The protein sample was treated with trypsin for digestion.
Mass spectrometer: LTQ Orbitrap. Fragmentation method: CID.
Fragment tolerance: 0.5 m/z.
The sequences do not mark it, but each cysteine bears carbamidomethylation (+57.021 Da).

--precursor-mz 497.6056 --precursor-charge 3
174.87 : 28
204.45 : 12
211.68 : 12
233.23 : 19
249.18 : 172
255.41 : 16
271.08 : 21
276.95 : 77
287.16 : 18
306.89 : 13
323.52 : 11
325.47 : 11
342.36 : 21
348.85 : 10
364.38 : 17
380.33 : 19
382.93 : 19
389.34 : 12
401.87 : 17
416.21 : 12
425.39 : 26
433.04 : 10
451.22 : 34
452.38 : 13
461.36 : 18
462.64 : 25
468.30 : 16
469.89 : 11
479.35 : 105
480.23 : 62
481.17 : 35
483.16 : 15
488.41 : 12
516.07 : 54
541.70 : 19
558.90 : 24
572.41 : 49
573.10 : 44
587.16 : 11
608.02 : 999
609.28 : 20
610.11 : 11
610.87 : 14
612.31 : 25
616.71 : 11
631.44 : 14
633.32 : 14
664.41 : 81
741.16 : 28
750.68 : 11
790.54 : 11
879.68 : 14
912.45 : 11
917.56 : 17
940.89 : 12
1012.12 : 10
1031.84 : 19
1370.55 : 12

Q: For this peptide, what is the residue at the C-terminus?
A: K, that is, lysine.

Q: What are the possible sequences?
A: YLALLSFAEAHQK (99%)

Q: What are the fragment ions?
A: {"608.02": "y11 2+", "249.18": "a2", "276.95": "b2", "516.07": "y9 2+", "572.41": "y10 2+", "174.87": "b3 2+", "612.31": "y5", "342.36": "y6 2+"}

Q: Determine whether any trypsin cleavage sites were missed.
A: None.

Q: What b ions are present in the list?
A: b2 and b3.

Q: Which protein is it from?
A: Molybdopterin molybdenumtransferase (LNN31_13030, A0ABY6HDZ1, Acetobacterium wieringae), residues 28 to 40 (not unique: other genes encoding it, 2).

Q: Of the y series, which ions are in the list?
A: y5, y6, y9, y10 and y11.